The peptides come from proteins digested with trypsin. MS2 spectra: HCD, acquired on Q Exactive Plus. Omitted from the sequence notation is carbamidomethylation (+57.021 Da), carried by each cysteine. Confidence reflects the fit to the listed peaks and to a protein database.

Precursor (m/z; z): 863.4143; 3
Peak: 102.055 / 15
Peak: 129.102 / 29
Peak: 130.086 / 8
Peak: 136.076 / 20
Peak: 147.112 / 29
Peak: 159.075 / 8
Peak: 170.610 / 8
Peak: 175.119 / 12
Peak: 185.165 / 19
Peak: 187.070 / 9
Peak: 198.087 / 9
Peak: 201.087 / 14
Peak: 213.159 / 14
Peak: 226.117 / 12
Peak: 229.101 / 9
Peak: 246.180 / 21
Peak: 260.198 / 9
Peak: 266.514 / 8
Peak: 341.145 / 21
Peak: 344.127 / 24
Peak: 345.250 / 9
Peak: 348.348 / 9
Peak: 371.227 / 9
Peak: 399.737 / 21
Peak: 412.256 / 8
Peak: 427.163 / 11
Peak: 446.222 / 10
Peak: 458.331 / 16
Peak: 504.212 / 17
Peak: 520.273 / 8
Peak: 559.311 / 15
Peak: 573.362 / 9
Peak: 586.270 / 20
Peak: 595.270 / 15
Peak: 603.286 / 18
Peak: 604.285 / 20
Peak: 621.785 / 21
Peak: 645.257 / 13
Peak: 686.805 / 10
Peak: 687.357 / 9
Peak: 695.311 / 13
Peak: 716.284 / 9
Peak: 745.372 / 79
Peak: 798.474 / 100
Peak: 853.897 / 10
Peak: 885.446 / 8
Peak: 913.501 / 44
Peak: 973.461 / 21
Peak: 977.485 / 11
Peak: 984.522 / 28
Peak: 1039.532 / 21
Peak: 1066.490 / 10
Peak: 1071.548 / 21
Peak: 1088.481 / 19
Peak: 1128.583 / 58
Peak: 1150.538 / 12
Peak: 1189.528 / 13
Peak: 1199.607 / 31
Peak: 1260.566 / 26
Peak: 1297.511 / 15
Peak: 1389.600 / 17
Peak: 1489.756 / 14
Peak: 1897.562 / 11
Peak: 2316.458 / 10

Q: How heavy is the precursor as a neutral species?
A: In daltons, 2587.221, from (m/z − 1.00728) × 3.

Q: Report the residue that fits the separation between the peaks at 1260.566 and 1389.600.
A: The interval measures 129.034 and matches glutamate (E), residue mass 129.043.

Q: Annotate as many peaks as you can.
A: 798.474: y7, 745.372: b7, 1128.583: y11, 913.501: y8, 1199.607: y12, 129.102: y1-H2O, 147.112: y1, 984.522: y9, 1260.566: b12, 344.127: internal-PMD, 621.785: b12-H2O++, 246.180: y2, 1071.548: y10, 399.737: y7++, 341.145: internal-DPQ, 973.461: b9, 586.270: b11-H2O++, 1088.481: b10, 185.165: internal-LV-CO, 1389.600: b13, 458.331: y4, 595.270: b11++, 559.311: b5, 102.055: imm. E, 213.159: internal-LV, 201.087: internal-AE, 1189.528: b11, 695.311: b13++, 226.117: internal-PQ, 686.805: b13-NH3++, 229.101: internal-PM, 187.070: internal-GE, 345.250: y3, 573.362: y5, 371.227: b3, 159.075: internal-TG, 130.086: y1-NH3

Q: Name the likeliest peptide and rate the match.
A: KLESTGEPMDTAEAGSADPQDLVVK
How sure: high

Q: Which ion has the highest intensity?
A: m/z 798.474 is due to y7, that is, the last 7 residues (PQDLVVK), charge 1+.

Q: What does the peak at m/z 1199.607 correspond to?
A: m/z 1199.607 is assigned as y12, that is, the last 12 residues (AGSADPQDLVVK), charge 1+.

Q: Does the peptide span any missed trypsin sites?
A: Count: 1. Location: after K1.